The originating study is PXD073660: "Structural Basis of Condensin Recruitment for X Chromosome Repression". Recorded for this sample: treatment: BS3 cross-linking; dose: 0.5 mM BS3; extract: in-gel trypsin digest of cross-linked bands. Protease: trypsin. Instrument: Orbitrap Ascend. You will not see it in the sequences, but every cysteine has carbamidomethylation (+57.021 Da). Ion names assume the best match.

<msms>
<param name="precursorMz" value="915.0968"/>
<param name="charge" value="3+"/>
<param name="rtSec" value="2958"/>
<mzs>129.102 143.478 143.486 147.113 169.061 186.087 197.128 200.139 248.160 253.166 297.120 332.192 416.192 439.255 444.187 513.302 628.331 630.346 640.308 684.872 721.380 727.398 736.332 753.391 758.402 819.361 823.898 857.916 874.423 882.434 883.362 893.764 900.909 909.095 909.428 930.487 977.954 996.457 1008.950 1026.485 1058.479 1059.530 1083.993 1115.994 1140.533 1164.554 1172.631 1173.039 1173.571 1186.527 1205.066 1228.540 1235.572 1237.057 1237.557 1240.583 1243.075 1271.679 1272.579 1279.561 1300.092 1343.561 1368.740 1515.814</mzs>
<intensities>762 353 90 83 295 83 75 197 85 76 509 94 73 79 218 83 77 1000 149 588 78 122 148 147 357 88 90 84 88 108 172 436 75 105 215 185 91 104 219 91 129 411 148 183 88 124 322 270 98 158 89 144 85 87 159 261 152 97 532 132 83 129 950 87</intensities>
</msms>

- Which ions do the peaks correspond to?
  - 129.102: y(1)-H2O
- 1272.579: y(22)++
- 893.764: precursor-CH4SO+++
- 1240.583: y(22)-CH4SO++
- 1008.950: y(17)++
- 909.428: precursor-NH3+++
- 200.139: b(2)
- 1115.994: y(19)++
- 883.362: y(7)
- 1237.557: y(21)++ isotope
- 1083.993: y(19)-CH4SO++
- 736.332: y(6)
- 1228.540: y(10)
- 1279.561: y(11)-CH4SO
- 1058.479: y(18)++
- 1343.561: y(11)
- 727.398: b(7)
- 909.095: precursor-H2O+++
- 332.192: y(3)
- 1026.485: y(18)-CH4SO++
- 823.898: b(15)++
- 1205.066: y(21)-CH4SO++
- 874.423: b(16)++
- 819.361: y(7)-CH4SO
- 1237.057: y(21)++
- 147.113: y(1)
- 513.302: b(5)
- 628.331: b(6)
- 253.166: b(3)-H2O
- 900.909: y(15)++

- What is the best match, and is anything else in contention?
  1. AKAELDVSESELKDMTIM[Oxidation]M[Oxidation]EQGQK (confidence 0.99)

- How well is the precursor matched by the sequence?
  The expected m/z is 915.0993, making the error -2.8 ppm.

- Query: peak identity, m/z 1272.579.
  What appears at m/z 1272.579 is y(22)++, namely the last 22 residues (AELDVSESELKDMTIMMEQGQK), charge 2+.

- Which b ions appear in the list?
  b2, b5, b6, b7, b15 and b16.

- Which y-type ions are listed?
  y1, y3, y6, y7, y10, y11, y15, y17, y18, y19, y21 and y22.